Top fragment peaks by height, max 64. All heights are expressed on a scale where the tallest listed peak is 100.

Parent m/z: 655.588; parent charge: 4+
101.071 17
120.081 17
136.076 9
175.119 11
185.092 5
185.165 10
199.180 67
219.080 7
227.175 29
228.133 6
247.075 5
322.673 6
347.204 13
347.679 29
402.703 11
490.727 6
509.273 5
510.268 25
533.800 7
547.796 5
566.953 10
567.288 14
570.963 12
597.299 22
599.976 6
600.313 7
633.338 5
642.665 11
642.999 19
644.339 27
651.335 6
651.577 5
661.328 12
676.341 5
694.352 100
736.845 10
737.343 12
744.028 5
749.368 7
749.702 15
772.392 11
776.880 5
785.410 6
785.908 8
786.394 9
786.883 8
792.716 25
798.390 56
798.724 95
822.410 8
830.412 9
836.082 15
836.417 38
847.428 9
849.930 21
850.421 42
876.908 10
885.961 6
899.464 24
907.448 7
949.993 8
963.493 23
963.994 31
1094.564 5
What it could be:
#1 LLFFWSDRRNPHEVQPSYATR (confidence 99%)
Mods: none; Elemental formula: C120H175N35O32; Matched intensity: 75%; Measured neutral mass: 2618.323 Da
What each peak is: 694.352 is y6, 798.724 is y19^3 M+1, 199.180 is a2, 798.390 is y19^3, 836.417 is y20^3 M+1, 963.994 is b15^2 M+1, 347.679 is y6^2, 227.175 is b2, 510.268 is y4, 899.464 is b14^2, 963.493 is b15^2, 597.299 is y5, 849.930 is b13^2, 642.999 is b15^3 M+1, 120.081 is immonium F, 101.071 is immonium Q, 749.702 is y18^3 M+1, 836.082 is y20^3, 567.288 is b13^3 M+1, 347.204 is y3, 570.963 is y14^3, 175.119 is y1, 642.665 is b15^3, 402.703 is y7-H2O^2, 566.953 is b13^3, 136.076 is immonium Y, 847.428 is y14-NH3^2, 822.410 is y7, 785.908 is b12^2 M+1, 600.313 is b14^3 M+1, 749.368 is y18^3, 599.976 is b14^3, 228.133 is int VQ, 651.335 is p-NH3^4, 785.410 is b12^2, 676.341 is y6-H2O, 185.092 is int PS

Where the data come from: Sample origin: Homo sapiens. Sample conditions: strain: HEK293T; medium: DMEM with 10% fetal calf serum and 2 mM glutamine; method: Q Exactive, HCD, label-free. The digestion used trypsin. The peptide ions were fragmented by HCD.